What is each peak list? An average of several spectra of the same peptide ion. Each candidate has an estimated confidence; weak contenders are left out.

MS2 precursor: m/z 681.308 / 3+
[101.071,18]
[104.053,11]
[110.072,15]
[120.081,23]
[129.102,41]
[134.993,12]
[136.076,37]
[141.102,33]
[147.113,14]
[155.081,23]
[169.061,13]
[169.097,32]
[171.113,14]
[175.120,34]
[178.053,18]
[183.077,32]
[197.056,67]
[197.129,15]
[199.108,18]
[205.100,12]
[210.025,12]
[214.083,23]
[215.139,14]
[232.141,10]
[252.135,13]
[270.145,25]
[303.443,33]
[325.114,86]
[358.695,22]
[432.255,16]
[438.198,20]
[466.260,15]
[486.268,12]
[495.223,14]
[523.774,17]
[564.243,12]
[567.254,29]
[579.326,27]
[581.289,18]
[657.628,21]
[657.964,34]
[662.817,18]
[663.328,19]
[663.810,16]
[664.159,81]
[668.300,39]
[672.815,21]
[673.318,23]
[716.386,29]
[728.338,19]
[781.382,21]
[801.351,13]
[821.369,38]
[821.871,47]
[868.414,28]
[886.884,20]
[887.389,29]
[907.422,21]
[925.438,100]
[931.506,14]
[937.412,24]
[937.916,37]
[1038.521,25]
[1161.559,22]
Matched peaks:
y1 +R	175.120
y2 +G	232.141
y4 +SI	432.255
y5 +F	579.326
y6 +H	716.386
y6^2	358.695
y8 +SK	931.506
y8^2	466.260
y9^2 +D	523.774
y10 +N(deam)	1161.559
y10^2	581.289
y11^2 +Y	662.817
y12^2 +M	728.338
y14^2 +GE	821.369
y15^2 +M	886.884
y16^2 +T	937.412
y17^3 +P	657.628
b2 +AP	169.097
b3 +T	270.145
b3-18	252.135
a2	141.102
immonium M	104.053
immonium H	110.072
immonium F	120.081
immonium Y	136.076
y17^3 13C	657.964
y11^2 13C	663.328
y14^2 13C	821.871
y15^2 13C	887.389
y16^2 13C	937.916
Leading candidate: APTMGEMYN(deam)DSKHFSIGR [99%]
Mods: deamidation on N9
Molecular formula: C87H132N24O29S2
Monoisotopic mass: 2040.9033 Da
Bond coverage: 14 of 17
Order not fixed by the main ion series: G5-E6, S11-K12, S15-I16

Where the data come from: Species: Escherichia coli. Tandem mass spectra were obtained by HCD.